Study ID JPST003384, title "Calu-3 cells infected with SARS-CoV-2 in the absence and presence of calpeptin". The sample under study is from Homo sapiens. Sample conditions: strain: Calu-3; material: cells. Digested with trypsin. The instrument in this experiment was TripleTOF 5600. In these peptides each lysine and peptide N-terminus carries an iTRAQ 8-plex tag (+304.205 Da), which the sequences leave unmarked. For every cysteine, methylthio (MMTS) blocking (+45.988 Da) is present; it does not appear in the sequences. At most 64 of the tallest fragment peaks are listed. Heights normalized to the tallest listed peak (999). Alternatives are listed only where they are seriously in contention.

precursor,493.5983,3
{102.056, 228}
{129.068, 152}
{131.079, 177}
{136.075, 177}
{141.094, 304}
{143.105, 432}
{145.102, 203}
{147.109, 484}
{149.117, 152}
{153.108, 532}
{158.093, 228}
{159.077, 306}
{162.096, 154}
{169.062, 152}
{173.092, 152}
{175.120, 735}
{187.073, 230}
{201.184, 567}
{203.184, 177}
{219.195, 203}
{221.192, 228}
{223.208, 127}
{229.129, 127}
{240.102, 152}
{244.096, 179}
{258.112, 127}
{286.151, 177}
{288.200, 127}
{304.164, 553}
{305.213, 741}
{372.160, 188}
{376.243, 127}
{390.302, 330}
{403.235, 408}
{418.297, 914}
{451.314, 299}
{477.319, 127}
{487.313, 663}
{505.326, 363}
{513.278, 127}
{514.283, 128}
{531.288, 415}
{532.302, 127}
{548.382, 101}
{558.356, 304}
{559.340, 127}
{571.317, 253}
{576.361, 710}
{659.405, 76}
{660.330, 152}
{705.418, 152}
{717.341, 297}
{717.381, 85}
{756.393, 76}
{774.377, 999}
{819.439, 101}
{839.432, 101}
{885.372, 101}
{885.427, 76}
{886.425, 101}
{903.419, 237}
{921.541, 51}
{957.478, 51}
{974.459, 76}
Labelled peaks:
immonium E	102.056
y1-NH3	158.093
internal SA	159.077
internal EG-H2O	169.062
y1	175.120
internal EG	187.073
internal EGG	244.096
y2-H2O	286.151
y2	304.164
whole tag	305.213
a1	390.302
y3	403.235
b1	418.297
b2-H2O	487.313
b2	505.326
y4-H2O	513.278
y4	531.288
b3-H2O	558.356
b3	576.361
y5	660.330
b4	705.418
y6	717.341
y7	774.377
b6	819.439
y8	903.419
y9	974.459
Top candidate: ISAEGGEQVER - 99%
Monoisotopic mass: 1477.7679 Da
Backbone bonds with an ion: 10 of 10
Protein: Apolipoprotein L2 (APOL2, Q9BQE5)
Precursor neutral mass: 1477.773 Da
Order taken from the database: none